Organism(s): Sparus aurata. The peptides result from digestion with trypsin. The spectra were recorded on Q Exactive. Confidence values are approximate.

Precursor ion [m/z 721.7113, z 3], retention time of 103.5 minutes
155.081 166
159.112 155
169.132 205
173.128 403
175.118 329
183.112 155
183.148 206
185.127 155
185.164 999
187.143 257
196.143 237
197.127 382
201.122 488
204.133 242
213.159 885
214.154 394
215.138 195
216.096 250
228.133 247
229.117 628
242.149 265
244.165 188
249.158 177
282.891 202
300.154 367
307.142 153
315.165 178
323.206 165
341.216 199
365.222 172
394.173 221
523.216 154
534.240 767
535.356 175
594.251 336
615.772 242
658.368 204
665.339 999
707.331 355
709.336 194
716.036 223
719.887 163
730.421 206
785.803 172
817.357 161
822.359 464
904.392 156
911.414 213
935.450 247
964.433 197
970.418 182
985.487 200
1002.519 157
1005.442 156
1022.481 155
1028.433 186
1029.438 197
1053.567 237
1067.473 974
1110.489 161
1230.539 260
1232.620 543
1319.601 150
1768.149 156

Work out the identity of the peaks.
y2 +C[Carbamidomethyl]K	307.142
y3 +S	394.173
y4 +E	523.216
y5 +A	594.251
y6 +L	707.331
y7 +D	822.359
y8 +L	935.450
y9 +S	1022.481
y12 +PEA	1319.601
b2 +QL	242.149
b3 +V	341.216
y9-NH3	1005.442
b3-H2O	323.206
b5-H2O	535.356
b7-NH3	730.421
b7-H2O^2	365.222
b10-NH3	1053.567
b14-H2O^2	719.887
a2	214.154
parent-NH3^3	716.036
internal DLA	300.154

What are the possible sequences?
QLVIVHGPPEASLDLAESC[Carbamidomethyl]K, 0.99

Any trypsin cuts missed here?
The peptide contains none.

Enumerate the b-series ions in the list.
b2 and b3.

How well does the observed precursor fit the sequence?
That is an error of +3.7 ppm, since the calculated m/z is 721.7087.

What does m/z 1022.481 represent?
m/z 1022.481 corresponds to y9, i.e. the last 9 residues (SLDLAESCK), charge 1+.